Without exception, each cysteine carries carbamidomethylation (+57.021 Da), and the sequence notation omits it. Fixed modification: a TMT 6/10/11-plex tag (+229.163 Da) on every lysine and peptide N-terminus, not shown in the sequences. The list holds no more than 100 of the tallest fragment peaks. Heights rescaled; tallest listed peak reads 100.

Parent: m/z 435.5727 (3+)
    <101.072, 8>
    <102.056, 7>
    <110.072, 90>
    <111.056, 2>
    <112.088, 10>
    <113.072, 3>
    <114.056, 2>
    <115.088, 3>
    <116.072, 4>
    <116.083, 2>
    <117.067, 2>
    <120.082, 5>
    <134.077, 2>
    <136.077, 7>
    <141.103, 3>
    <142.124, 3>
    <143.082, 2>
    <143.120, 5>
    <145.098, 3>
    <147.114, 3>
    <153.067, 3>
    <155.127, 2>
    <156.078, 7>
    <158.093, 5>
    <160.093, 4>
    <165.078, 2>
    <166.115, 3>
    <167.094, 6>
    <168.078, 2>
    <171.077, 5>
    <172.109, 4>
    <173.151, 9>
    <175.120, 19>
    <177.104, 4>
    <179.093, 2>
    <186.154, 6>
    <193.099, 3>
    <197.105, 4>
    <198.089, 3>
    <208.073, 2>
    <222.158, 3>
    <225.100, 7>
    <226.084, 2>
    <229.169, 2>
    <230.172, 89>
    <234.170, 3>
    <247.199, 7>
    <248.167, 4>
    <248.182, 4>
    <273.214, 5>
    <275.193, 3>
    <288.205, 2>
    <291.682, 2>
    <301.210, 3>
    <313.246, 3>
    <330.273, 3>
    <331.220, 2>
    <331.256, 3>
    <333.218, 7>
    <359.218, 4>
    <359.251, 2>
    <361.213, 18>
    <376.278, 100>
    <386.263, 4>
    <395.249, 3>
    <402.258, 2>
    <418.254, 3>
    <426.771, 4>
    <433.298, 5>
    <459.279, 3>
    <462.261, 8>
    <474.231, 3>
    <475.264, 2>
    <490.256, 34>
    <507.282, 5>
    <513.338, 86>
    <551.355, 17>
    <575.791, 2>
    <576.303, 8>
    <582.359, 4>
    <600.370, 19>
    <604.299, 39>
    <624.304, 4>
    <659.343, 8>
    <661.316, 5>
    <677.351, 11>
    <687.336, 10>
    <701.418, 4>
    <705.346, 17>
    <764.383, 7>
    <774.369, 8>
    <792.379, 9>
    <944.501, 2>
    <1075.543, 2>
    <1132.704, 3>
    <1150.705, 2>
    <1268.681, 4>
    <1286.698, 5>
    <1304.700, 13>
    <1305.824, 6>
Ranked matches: {"MENTSHK": 0.99}
Modifications: only the fixed ones; Theoretical neutral mass: 1303.6960 Da; Precursor error: +0.2 ppm; Matched intensity: 65%; Bond coverage: 6 of 6; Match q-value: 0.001; Protein: Response regulator, OmpR-family (ompR, Q0KBM3); Position in protein: 1-7; Precursor neutral mass: 1303.696 Da
Fragment matches: immonium E = 102.056, immonium H = 110.072, internal SH-CO = 197.105, internal SH = 225.100, whole tag = 230.172, y3-H2O 2+ = 291.682, a1 = 333.218, y1-NH3 = 359.251, b1 = 361.213, y1 = 376.278, a2 = 462.261, b2 = 490.256, y2 = 513.338, a3 = 576.303, y3-H2O = 582.359, y3 = 600.370, b3 = 604.299, a4 = 677.351, b4-H2O = 687.336, y4 = 701.418, b4 = 705.346, a5 = 764.383, b5-H2O = 774.369, b5 = 792.379, y6 = 944.501

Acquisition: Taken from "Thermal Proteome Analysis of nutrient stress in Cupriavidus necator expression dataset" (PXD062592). Species: Cupriavidus necator H16. Conditions of this sample: strain: H16; material: cells. Protease: trypsin. Spectra from Q Exactive. Peaks come from MaxQuant's processed lists, in which most multiply charged fragments are given as 1+.